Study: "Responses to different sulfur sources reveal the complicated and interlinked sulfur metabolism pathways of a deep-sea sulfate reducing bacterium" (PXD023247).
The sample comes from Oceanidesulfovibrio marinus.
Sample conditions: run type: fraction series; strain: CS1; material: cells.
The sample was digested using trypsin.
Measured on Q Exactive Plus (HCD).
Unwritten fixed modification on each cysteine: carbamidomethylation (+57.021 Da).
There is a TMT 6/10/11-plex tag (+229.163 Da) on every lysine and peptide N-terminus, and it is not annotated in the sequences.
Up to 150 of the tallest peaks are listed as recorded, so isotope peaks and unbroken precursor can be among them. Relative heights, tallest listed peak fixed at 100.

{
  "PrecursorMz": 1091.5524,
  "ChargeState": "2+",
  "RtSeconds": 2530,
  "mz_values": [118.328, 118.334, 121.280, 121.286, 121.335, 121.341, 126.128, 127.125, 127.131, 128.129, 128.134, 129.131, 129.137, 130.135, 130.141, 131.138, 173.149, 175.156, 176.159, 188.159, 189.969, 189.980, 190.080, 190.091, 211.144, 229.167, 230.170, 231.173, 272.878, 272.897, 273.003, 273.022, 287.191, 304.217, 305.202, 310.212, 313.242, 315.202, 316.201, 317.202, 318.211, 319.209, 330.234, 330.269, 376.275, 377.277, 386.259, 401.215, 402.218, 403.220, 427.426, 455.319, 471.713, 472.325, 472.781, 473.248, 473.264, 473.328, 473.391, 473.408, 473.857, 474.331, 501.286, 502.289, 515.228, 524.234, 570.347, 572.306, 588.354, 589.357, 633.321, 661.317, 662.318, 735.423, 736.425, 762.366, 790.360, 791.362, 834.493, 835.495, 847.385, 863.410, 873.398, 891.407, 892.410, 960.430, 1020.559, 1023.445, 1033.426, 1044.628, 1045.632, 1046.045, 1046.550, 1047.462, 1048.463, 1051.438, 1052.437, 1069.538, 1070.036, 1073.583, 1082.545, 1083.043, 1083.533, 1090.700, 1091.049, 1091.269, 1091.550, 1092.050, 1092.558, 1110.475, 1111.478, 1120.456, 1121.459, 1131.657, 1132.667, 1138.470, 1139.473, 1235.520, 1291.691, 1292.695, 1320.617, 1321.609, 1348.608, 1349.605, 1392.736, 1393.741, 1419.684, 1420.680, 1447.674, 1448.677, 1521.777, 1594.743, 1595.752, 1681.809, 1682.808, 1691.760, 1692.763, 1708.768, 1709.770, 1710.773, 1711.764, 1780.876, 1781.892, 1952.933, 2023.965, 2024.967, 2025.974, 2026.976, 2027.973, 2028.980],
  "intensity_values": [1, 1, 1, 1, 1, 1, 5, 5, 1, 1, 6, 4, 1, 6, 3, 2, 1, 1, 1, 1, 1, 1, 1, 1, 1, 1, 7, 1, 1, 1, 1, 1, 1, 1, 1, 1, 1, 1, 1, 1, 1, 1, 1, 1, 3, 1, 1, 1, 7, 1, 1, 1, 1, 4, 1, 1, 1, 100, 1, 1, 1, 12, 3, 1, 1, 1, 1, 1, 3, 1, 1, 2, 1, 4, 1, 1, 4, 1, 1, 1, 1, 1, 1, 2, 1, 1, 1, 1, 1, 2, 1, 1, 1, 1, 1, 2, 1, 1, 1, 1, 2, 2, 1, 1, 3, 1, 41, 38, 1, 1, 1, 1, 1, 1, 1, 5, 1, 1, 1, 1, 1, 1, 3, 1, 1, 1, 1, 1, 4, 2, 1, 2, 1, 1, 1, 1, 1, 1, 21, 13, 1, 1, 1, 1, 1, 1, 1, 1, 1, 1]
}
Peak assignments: reporter (126.13), reporter (127.13), reporter (127.13), reporter (128.13), reporter (128.13), reporter (129.13), reporter (129.14), reporter (130.14), reporter (130.14), reporter (131.14), internal-PL (211.14), whole tag (230.17), whole tag iso1 (231.17), b1 (287.19), internal-PLV (310.21), y1 (376.28), y1 iso1 (377.28), b2 (402.22), b2 iso1 (403.22), y2-H2O (455.32), y2 (473.33), b3 (501.29), b3 iso1 (502.29), y3-H2O (570.35), internal-PLVFD (572.31), y3 (588.35), y3 iso1 (589.36), a4 (633.32), b4 (661.32), b4 iso1 (662.32), y4 (735.42), y4 iso1 (736.43), a5 (762.37), b5 (790.36), b5 iso1 (791.36), y5 (834.49), y5 iso1 (835.50), a6 (863.41), b6-H2O (873.40), b6 (891.41), b6 iso1 (892.41), a7 (1023.45), b7-H2O (1033.43), y7 (1044.63), y7 iso1 (1045.63), b7 (1051.44), b7 iso1 (1052.44), p-H2O 2+ (1082.55), p-H2O 2+ iso1 (1083.04), p 2+ (1091.55), p 2+ iso1 (1092.05), p 2+ iso2 (1092.56), a8 (1110.48), a8 iso1 (1111.48), b8-H2O (1120.46), b8-H2O iso1 (1121.46), y8 (1131.66), y8 iso1 (1132.67), b8 (1138.47), b8 iso1 (1139.47), b9 (1235.52), y9 (1291.69), y9 iso1 (1292.70), a10 (1320.62), a10 iso1 (1321.61), b10 (1348.61), b10 iso1 (1349.61), y10 (1392.74), y10 iso1 (1393.74), a11 (1419.68), a11 iso1 (1420.68), b11 (1447.67), b11 iso1 (1448.68), y11 (1521.78), b12 (1594.74), b12 iso1 (1595.75), y12 (1681.81), y12 iso1 (1682.81), b13-H2O (1691.76), b13-H2O iso1 (1692.76), b13 (1709.77), b13 iso1 (1710.77), b13 iso2 (1711.76), y13 (1780.88), y13 iso1 (1781.89)
Best hit: GDVCETCSPLVFDPK
Chance of being right: 0.99
Alternative assignments: none in contention
Formula: C89[13C]8H154N20[15N]2O30S2
Theoretical neutral mass: 2181.0852 Da
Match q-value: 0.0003
Source protein: Phosphoribosyl-AMP cyclohydrolase (hisI, A0A6P1ZJB6)
Protein positions: 112-126
Observed mass: 2181.090 Da